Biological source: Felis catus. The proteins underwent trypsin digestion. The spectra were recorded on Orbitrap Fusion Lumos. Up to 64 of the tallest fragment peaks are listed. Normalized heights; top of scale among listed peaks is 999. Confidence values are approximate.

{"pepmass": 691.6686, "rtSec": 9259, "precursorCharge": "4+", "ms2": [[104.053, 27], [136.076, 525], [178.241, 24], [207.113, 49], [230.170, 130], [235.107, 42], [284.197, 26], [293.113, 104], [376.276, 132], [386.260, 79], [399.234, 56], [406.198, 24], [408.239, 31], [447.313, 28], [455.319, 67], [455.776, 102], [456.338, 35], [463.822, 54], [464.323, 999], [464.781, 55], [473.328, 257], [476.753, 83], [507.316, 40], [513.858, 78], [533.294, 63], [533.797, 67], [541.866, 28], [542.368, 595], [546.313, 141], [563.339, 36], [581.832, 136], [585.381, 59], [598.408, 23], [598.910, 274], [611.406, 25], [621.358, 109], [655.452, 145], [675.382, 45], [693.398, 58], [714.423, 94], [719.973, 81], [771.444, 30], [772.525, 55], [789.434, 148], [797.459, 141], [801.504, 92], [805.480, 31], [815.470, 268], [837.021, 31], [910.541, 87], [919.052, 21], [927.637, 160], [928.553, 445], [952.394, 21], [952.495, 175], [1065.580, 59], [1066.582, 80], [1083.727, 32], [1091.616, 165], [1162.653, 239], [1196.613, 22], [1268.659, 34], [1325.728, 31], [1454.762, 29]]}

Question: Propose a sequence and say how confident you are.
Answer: [+229.1629]-ILEETLYAYELLGVPK[+229.1629]PK[+229.1629] (99%)

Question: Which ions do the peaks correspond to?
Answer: {"y4++": 464.32, "y6++": 542.37, "imm(Y)": 136.08, "b6": 928.55, "y7++": 598.91, "b5": 815.47, "y2": 473.33, "b8": 1162.65, "b7": 1091.62, "y4": 927.64, "y8++": 655.45, "b5-H2O": 797.46, "y1": 376.28, "tag ion": 230.17, "YE internal": 293.11, "b4": 714.42, "y10++": 801.50, "b6-H2O": 910.54, "y9++": 719.97, "y5++": 513.86, "y2-H2O": 455.32, "b3": 585.38, "YA-CO internal": 207.11, "YA internal": 235.11, "b2": 456.34, "y6": 1083.73, "y11++": 837.02, "b9": 1325.73, "b10": 1454.76, "LLG internal": 284.20, "GVPK[+229.1629] internal": 611.41, "YEL internal": 406.20}